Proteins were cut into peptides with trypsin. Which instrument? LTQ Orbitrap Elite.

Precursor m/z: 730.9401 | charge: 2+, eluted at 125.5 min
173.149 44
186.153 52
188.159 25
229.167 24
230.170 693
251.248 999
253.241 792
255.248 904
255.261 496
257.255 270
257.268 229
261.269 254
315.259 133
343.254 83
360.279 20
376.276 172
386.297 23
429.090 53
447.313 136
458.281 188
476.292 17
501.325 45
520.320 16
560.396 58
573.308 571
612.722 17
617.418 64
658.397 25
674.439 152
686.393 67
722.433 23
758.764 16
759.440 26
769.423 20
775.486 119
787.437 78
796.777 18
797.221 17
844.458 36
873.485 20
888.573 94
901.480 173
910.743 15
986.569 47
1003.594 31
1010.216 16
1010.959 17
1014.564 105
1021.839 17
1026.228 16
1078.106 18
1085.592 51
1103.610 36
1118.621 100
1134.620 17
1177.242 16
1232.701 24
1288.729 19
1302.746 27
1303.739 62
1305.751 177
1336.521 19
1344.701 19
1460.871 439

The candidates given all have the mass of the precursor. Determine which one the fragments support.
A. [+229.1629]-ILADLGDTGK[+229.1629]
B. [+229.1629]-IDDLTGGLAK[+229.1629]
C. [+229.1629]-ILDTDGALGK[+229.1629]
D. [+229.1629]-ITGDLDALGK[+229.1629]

It is B, [+229.1629]-IDDLTGGLAK[+229.1629].

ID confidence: firm, 99%
Fragment assignments: 376.276 is y1, 447.313 is y2, 560.396 is y3, 617.418 is y4, 674.439 is y5, 775.486 is y6, 888.573 is y7, 1003.594 is y8, 1118.621 is y9, 343.254 is b1, 458.281 is b2, 573.308 is b3, 686.393 is b4, 787.437 is b5, 844.458 is b6, 901.480 is b7, 1014.564 is b8, 1085.592 is b9, 986.569 is y8-17, 769.423 is b5-18, 315.259 is a1, 658.397 is a4, 759.440 is a5, 873.485 is a7, 722.433 is precursor-17^2+, 1460.871 is precursor, 230.170 is intact tag